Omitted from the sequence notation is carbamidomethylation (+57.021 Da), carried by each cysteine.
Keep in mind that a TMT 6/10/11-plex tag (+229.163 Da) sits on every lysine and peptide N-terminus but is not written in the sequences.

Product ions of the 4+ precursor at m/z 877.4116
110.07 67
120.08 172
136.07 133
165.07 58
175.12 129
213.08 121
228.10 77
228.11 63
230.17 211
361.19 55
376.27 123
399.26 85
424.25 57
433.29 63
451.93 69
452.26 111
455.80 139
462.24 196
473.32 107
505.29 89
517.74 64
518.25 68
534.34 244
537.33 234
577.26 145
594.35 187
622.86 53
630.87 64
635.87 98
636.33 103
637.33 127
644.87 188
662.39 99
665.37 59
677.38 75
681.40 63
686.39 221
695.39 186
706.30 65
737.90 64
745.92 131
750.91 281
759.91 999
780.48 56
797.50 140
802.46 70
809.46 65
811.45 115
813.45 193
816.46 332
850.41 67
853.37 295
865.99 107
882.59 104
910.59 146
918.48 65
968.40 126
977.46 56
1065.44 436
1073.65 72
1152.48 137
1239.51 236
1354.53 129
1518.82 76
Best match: RAVLAGIYNTTELVM(ox)M(ox)QDSSPDFEDTWR
Estimated probability: 0.99
Runners-up: -
Formula: C149[13C]4H237N38[15N]O51S2; Precursor mass error: -14.9 ppm; Share of listed intensity explained: 70%; Bond coverage: 20 of 27; Species: Mus musculus; Observed mass: 3505.617 Da
Matched peaks: immonium F = 120.08; immonium Y = 136.07; y1 = 175.12; internal-PD = 213.08; whole tag = 230.17; y2 = 361.19; b6++ = 399.26; b7++ = 455.80; y3 = 462.24; b8++ = 537.33; y4 = 577.26; b9++ = 594.35; b10-H2O++ = 635.87; b10++ = 644.87; b11-H2O++ = 686.39; b11++ = 695.39; y5 = 706.30; b12-H2O++ = 750.91; b12++ = 759.91; b6-NH3 = 780.48; b6 = 797.50; b13++ = 816.46; y6 = 853.37; b14++ = 865.99; a7 = 882.59; b7 = 910.59; y7 = 968.40; y8 = 1065.44; b8 = 1073.65; y9 = 1152.48; y10 = 1239.51; y11 = 1354.53; b12 = 1518.82

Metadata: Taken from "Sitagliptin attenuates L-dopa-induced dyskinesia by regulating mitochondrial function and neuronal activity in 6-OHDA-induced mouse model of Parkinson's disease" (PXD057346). The sample was sourced from Mus musculus. The study tests whether sitagliptin, an antidiabetic drug, reduces L-dopa-induced dyskinesia in a mouse model of Parkinson's disease made by unilateral 6-OHDA lesion. Lesioned mice received L-dopa with vehicle or with sitagliptin for 11 days, and striatal proteomes were compared by TMT 11-plex labelling with high-pH fractionation. Recorded for this sample: run type: fraction series; material: striatum; mixed conditions: vehicle + L-dopa and sitagliptin + L-dopa; fraction: fraction 03. Digestion protease: trypsin. Spectra from Orbitrap Exploris 240, fragmentation method HCD.